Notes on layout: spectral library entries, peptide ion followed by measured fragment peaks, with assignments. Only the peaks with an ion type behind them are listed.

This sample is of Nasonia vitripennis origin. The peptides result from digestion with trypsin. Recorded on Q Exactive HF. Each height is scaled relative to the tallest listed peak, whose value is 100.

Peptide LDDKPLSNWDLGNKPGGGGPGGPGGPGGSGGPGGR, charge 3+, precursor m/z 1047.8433
```
229.118 [5%] "b2"
244.129 [24%] "int(DK)"
344.145 [13%] "b3"
359.155 [6%] "int(DDK)"
454.225 [7%] "b4-18"
472.239 [12%] "b4"
610.789 [5%] "y16^2+"
682.380 [7%] "b6"
769.408 [6%] "b7"
773.360 [34%] "y21^2+"
798.383 [14%] "y10"
837.407 [8%] "y22^2+"
855.400 [7%] "y11"
883.443 [5%] "b8"
894.425 [4%] "y23^2+"
912.425 [5%] "y12"
922.938 [13%] "y24^2+"
933.464 [15%] "y32^3+"
971.807 [20%] "y33^3+"
979.483 [27%] "y25^2+"
1009.480 [21%] "y13"
1036.990 [9%] "y26^2+"
1041.833 [10%] "parent-18^3+"
1066.505 [7%] "y14"
1069.536 [7%] "b9"
1130.035 [10%] "y27^2+"
1184.556 [18%] "b10"
1187.057 [9%] "y28^2+"
1220.570 [10%] "y16"
1230.576 [18%] "y29^2+"
1277.584 [6%] "y17"
1287.115 [7%] "y30^2+"
1297.636 [8%] "b11"
1326.622 [5%] "y31-18^2+"
1327.135 [11%] "y31-17^2+"
1334.625 [5%] "y18"
1335.631 [100%] "y31^2+"
1448.658 [5%] "y20"
1468.723 [7%] "b13"
1475.697 [10%] "b34-17^2+"
1545.713 [42%] "y21"
1596.802 [12%] "b14"
```
Probability correct: 99%

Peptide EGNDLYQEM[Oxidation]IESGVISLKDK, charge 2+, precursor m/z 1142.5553
```
244.128 [17%] "y2-18"
262.139 [33%] "y2"
283.104 [22%] "b3-18"
390.234 [42%] "y3"
398.131 [83%] "b4-18"
416.141 [31%] "b4"
501.230 [26%] "a5"
503.317 [24%] "y4"
511.214 [42%] "b5-18"
512.203 [23%] "b5-17"
529.223 [33%] "b5"
590.351 [100%] "y5"
674.277 [22%] "b6-18"
675.264 [20%] "b6-17"
692.283 [17%] "b6"
703.440 [49%] "y6"
803.327 [15%] "b7-17"
820.344 [17%] "b7"
859.529 [28%] "y8"
878.454 [16%] "y15^2+"
878.950 [21%] "y15^2+ isotope"
934.989 [19%] "y16^2+"
946.559 [61%] "y9"
949.391 [17%] "b8"
1057.582 [15%] "y10-18"
1075.601 [61%] "y10"
1110.557 [58%] "parent-64^2+"
1133.558 [63%] "parent-18^2+"
1188.683 [39%] "y11"
1271.727 [25%] "y12-64"
1335.716 [36%] "y12"
1446.742 [16%] "y13-18"
1464.767 [50%] "y13"
1528.820 [25%] "y14-64"
1575.798 [28%] "y14-17"
1592.822 [50%] "y14"
1691.881 [26%] "y15-64"
1755.884 [49%] "y15"
```
Probability correct: 99%

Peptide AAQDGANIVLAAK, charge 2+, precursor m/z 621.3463
```
86.097 [36%] "L/I immonium"
101.071 [93%] "Q immonium"
115.086 [61%] "a2"
129.065 [3%] "int(GA)"
129.102 [35%] "y1-18"
130.086 [10%] "y1-17"
143.081 [58%] "b2"
147.112 [30%] "y1"
200.103 [23%] "int(AQ)"
200.138 [10%] "y2-18"
218.149 [37%] "y2"
243.109 [4%] "int(GAN)"
244.091 [42%] "int(QD)"
271.140 [20%] "b3"
289.186 [46%] "y3"
315.129 [16%] "int(AQD)"
356.190 [5%] "int(GANI)"
386.164 [16%] "b4"
402.270 [57%] "y4"
501.338 [47%] "y5"
541.301 [71%] "y11-18^2+"
614.423 [20%] "y6"
728.463 [40%] "y7"
799.507 [15%] "y8"
856.522 [72%] "y9"
971.550 [100%] "y10"
1082.590 [20%] "y11-17"
1099.615 [4%] "y11"
```
Probability correct: 99%

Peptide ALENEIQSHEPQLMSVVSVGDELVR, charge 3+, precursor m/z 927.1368
```
244.092 [5%] "int(EN)"
274.186 [5%] "y2"
516.314 [17%] "y4"
557.252 [13%] "b5"
631.344 [10%] "y5"
653.310 [9%] "b6-17"
670.330 [12%] "b6"
680.315 [5%] "b12-17^2+"
680.812 [6%] "b12-17^2+ isotope"
688.358 [74%] "y6"
688.823 [25%] "b12^2+"
736.854 [5%] "b13-17^2+"
745.367 [20%] "b13^2+"
781.365 [5%] "b7-17"
787.431 [33%] "y7"
845.397 [12%] "b15-18^2+"
854.406 [6%] "b15^2+"
874.461 [97%] "y8"
973.529 [100%] "y9"
1022.484 [7%] "b9"
1072.597 [21%] "y10"
1133.532 [5%] "b10-18"
1151.533 [21%] "b10"
1159.631 [48%] "y11"
1290.667 [21%] "y12"
1376.639 [16%] "b12"
1403.754 [7%] "y13"
1489.725 [9%] "b13"
1620.770 [5%] "b14"
1628.849 [6%] "y15"
```
Probability correct: 99%